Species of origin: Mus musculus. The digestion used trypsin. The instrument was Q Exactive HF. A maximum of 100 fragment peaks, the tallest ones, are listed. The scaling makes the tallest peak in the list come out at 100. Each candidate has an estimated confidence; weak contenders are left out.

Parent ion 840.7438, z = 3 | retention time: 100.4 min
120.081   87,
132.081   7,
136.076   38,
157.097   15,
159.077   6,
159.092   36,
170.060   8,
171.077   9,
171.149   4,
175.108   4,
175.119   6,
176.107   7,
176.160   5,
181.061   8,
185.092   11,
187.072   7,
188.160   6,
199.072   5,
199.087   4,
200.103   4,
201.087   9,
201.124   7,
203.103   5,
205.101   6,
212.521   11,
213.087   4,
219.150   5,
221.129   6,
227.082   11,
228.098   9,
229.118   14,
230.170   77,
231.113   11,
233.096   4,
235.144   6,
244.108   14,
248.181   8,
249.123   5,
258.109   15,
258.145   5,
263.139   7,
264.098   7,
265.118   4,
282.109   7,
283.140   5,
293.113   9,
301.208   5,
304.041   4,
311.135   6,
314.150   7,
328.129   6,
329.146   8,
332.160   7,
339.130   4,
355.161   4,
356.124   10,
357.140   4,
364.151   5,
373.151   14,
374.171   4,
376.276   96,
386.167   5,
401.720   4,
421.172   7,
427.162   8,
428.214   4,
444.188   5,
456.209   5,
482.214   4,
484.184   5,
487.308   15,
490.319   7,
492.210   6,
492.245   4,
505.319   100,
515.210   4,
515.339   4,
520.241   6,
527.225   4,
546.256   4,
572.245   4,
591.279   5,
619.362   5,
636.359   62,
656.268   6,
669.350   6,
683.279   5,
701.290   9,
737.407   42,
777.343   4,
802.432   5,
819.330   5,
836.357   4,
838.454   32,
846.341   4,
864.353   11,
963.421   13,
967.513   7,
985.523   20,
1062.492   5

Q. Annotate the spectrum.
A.
* 376.276 = y1
* 505.319 = y2
* 636.359 = y3
* 737.407 = y4
* 838.454 = y5
* 985.523 = y6
* 244.108 = b2
* 373.151 = b3
* 444.188 = b4
* 572.245 = b6
* 701.290 = b7
* 864.353 = b8
* 963.421 = b9
* 1062.492 = b10
* 487.308 = y2-H2O
* 967.513 = y6-H2O
* 683.279 = b7-H2O
* 846.341 = b8-H2O
* 836.357 = a8
* 157.097 = internal GV
* 159.077 = internal TG
* 175.108 = internal TT-CO
* 185.092 = internal TT-H2O
* 187.072 = internal GE
* 200.103 = internal AGA
* 201.087 = internal EA
* 201.124 = internal VE-CO
* 203.103 = internal TT
* 205.101 = internal TM-CO
* 221.129 = internal FT-CO
* 229.118 = internal VE
* 231.113 = internal FT-H2O
* 233.096 = internal TM
* 235.144 = internal YV-CO
* 249.123 = internal FT
* 258.109 = internal GEA
* 258.145 = internal TGV
* 263.139 = internal YV
* 265.118 = internal EY-CO
* 293.113 = internal EY
* 329.146 = internal EAGA
* 364.151 = internal AEY
* 421.172 = internal GAEY
* 120.081 = imm(F)
* 136.076 = imm(Y)
* 159.092 = imm(W)
* 230.170 = cleaved tag

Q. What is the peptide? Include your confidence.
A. WGEAGAEYVVESTGVFTTMEK[TMT6plex]
Estimated confidence: 0.99

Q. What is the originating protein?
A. Glyceraldehyde-3-phosphate dehydrogenase (Gapdh, P16858), residues 85 to 105 (shared; other genes: 2).

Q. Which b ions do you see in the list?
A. b2, b3, b4, b6, b7, b8, b9 and b10.